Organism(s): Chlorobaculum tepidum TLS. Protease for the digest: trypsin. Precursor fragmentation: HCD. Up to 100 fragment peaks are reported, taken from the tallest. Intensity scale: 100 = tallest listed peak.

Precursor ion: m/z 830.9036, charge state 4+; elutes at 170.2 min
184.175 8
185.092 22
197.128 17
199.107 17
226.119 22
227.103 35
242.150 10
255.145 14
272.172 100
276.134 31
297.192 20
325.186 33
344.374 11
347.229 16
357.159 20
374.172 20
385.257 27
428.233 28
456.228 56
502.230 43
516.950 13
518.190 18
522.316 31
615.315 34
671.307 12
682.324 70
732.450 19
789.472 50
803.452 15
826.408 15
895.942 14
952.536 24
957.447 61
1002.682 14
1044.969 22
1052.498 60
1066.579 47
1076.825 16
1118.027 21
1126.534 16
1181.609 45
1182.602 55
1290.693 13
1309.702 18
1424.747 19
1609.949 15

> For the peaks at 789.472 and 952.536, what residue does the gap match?
Delta = 163.064; match: tyrosine (Y) (residue mass 163.063).

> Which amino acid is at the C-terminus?
R = arginine.

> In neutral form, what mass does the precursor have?
(m/z − 1.00728) × 4 = 3319.585 Da.

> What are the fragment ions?
mz,ion
185.09,int(PS)
197.13,int(VP)
199.11,int(PE-CO)
226.12,int(PAG)
227.10,int(PE)
242.15,int(QI)
255.15,y2-NH3
272.17,y2
276.13,int(FQ)
325.19,int(PAGV)
357.16,b4
374.17,int(PEF)
385.26,y3
428.23,a5
456.23,b5
502.23,int(PEFQ)
518.19,int(PSMSD)
522.32,y4
615.32,int(PEFQI)
682.32,b7
732.45,y6
789.47,y7
826.41,parent-H2O++++
952.54,y8
957.45,b9
1052.50,y18++
1066.58,y9
1181.61,y10
1309.70,y11

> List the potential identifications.
MPAGVPEFQIFPSMSDYNKDNYGPIHIPR, 0.99

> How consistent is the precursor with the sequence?
Theory gives m/z 830.9021; the error is then +1.8 ppm.

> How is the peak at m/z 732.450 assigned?
That's y6 at m/z 732.450, in other words the last 6 residues (PIHIPR), charge 1+.

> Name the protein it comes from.
Signal peptidase I (lepB, Q8KCH1), residues 140 to 168.

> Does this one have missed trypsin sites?
Missed after K19; count 1.